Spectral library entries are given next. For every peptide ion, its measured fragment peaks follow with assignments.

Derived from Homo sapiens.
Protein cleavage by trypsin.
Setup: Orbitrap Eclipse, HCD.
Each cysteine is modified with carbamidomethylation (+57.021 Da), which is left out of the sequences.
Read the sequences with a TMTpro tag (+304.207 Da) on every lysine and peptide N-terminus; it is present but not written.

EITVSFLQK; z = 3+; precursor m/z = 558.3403
110.071 [198]
120.080 [702] <F immonium>
136.075 [111]
148.843 [59]
148.848 [67]
148.857 [143]
148.862 [198]
148.868 [103]
148.872 [62]
148.877 [71]
169.096 [61]
181.607 [59]
181.613 [193]
207.112 [83] <internal SF-CO>
227.102 [78]
230.169 [133]
233.164 [55]
235.107 [82] <internal SF>
242.149 [58] <internal LQ>
270.144 [120]
281.186 [173]
281.678 [156] <y2-NH3 2+>
305.213 [196] <intact tag>
315.691 [56]
316.193 [64]
324.696 [66]
340.185 [89]
365.225 [104]
388.286 [93]
391.264 [81]
408.742 [81]
409.243 [154]
418.297 [85]
423.741 [67]
424.243 [138]
434.255 [300] <b1>
451.318 [1000] <y1>
493.274 [66]
509.295 [120]
546.354 [87]
547.339 [396] <b2>
561.366 [97] <y2-H2O>
562.349 [305] <y2-NH3>
565.359 [72]
579.376 [576] <y2>
582.358 [59]
623.315 [208]
630.375 [206] <b3-H2O>
644.464 [103]
647.366 [87]
648.385 [406] <b3>
692.459 [157] <y3>
709.418 [124]
710.420 [163]
747.454 [185] <b4>
790.460 [56]
816.475 [364] <b5-H2O>
817.478 [430]
828.385 [220]
834.486 [267] <b5>
835.488 [289]
963.541 [98] <b6-H2O>
964.545 [163]
981.549 [67] <b6>
Confidence: very high, 99%

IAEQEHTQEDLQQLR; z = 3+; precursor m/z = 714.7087
110.071 [1000] <H immonium>
158.092 [155] <y1-NH3>
175.118 [508] <y1>
181.612 [264]
212.102 [89] <internal TQ-H2O>
221.103 [155] <internal HT-H2O>
226.118 [140]
230.113 [118] <internal TQ>
230.170 [134]
239.113 [190] <internal HT>
240.097 [129] <internal EQ-H2O>
241.081 [119]
249.098 [95] <internal EH-H2O>
258.108 [143] <internal EQ>
267.108 [146] <internal EH>
271.176 [103] <y2-NH3>
288.202 [156] <y2>
305.214 [176] <intact tag>
309.692 [82]
331.160 [93]
390.303 [161] <a1>
416.261 [205] <y3>
418.298 [541] <b1>
451.319 [102]
473.303 [104]
489.335 [538] <b2>
492.775 [139]
506.772 [381] <b6 2+>
544.319 [144] <y4>
548.291 [190] <b7-H2O 2+>
556.803 [87]
557.296 [193] <b7 2+>
590.382 [112] <a3>
612.320 [80] <b8-H2O 2+>
618.377 [692] <b3>
625.318 [148] <y10-H2O 2+>
625.818 [153] <y10-H2O 2+ M+1>
635.403 [100]
657.403 [972] <y5>
682.897 [93]
693.366 [270]
708.704 [104] <p-H2O 3+>
718.440 [113] <a4>
720.383 [123]
743.360 [185] <b10 2+>
743.861 [209] <b10 2+ M+1>
746.435 [523] <b4>
772.430 [302] <y6>
847.482 [177] <a5>
875.477 [790] <b5>
901.472 [400] <y7>
959.475 [98]
961.484 [122]
994.501 [96]
1011.520 [134] <y8-H2O>
1012.510 [223] <y8-NH3>
1029.530 [615] <y8>
1086.552 [86]
1112.564 [89] <y9-H2O>
1113.565 [119] <y9-H2O M+1>
1130.578 [893] <y9>
1250.623 [101]
1267.636 [269] <y10>
1396.675 [107] <y11>
Confidence: very high, 99%

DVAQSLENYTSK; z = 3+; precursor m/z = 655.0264
120.081 [159]
136.075 [526] <Y immonium>
173.128 [180] <internal SL-CO>
181.060 [72]
181.611 [94]
198.087 [187]
201.123 [102] <internal SL>
226.082 [109] <internal EN-H2O>
230.170 [175]
233.092 [64]
233.180 [68]
243.134 [86] <internal LE>
244.092 [124] <internal EN>
250.118 [145] <internal NY-CO>
269.124 [57]
278.113 [75] <internal NY>
295.677 [285]
305.214 [183] <intact tag>
344.124 [60]
359.706 [139]
362.236 [153]
388.288 [100]
394.217 [565]
403.222 [177]
420.241 [441] <b1>
436.762 [70]
447.325 [113]
450.317 [79]
450.759 [80]
451.320 [1000] <y1>
475.320 [615]
491.315 [68] <a2>
496.299 [61]
519.310 [843] <b2>
535.304 [58]
538.352 [836] <y2>
550.388 [80]
562.352 [64] <a3>
564.404 [147]
574.388 [352]
590.347 [982] <b3>
607.373 [79]
639.400 [790] <y3>
659.398 [99]
662.839 [68]
664.431 [109]
690.410 [113] <a4>
710.385 [73]
718.405 [563] <b4>
737.452 [107]
748.416 [67]
777.442 [78] <a5>
787.426 [634] <b5-H2O>
802.462 [161] <y4>
805.437 [595] <b5>
812.342 [75]
824.482 [73]
899.480 [62] <y5-NH3>
900.509 [89] <b6-H2O>
916.505 [103] <y5>
918.521 [110] <b6>
1025.558 [83]
1047.562 [172] <b7>
1161.606 [71] <b8>
Confidence: very high, 99%

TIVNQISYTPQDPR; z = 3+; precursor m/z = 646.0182
110.071 [27]
136.075 [84] <Y immonium>
148.845 [34]
148.850 [29]
148.855 [47]
148.860 [100]
148.865 [83]
148.870 [34]
148.874 [38]
148.879 [26]
175.118 [111] <y1>
181.606 [32]
181.613 [96]
223.107 [27] <internal SY-CO>
226.081 [34]
230.169 [79]
243.108 [72] <internal NQ>
251.102 [32] <internal SY>
255.144 [54] <y2-NH3>
272.171 [1000] <y2>
305.213 [85] <intact tag>
309.710 [51]
341.144 [57] <internal PQD>
354.692 [25]
376.287 [39]
396.207 [28]
403.218 [31]
404.281 [90]
406.261 [167] <b1>
420.240 [83]
430.760 [42]
434.255 [364]
442.272 [37]
451.318 [88]
453.251 [45]
491.350 [47] <a2>
501.334 [55] <b2-H2O>
505.330 [26]
508.340 [27]
517.365 [71]
519.344 [516] <b2>
533.325 [160]
544.236 [32]
547.340 [516]
590.418 [26] <a3>
612.308 [107] <y5>
618.376 [94]
618.413 [469] <b3>
624.319 [53]
624.820 [89]
706.364 [27]
708.375 [38]
713.356 [57] <y6>
730.440 [75]
731.459 [43]
732.456 [171] <b4>
749.481 [28]
805.429 [92]
832.516 [31] <a5>
860.511 [186] <b5>
876.416 [41] <y7>
963.449 [200] <y8>
1042.618 [28] <b7-H2O>
1076.537 [38] <y9>
Confidence: very high, 99%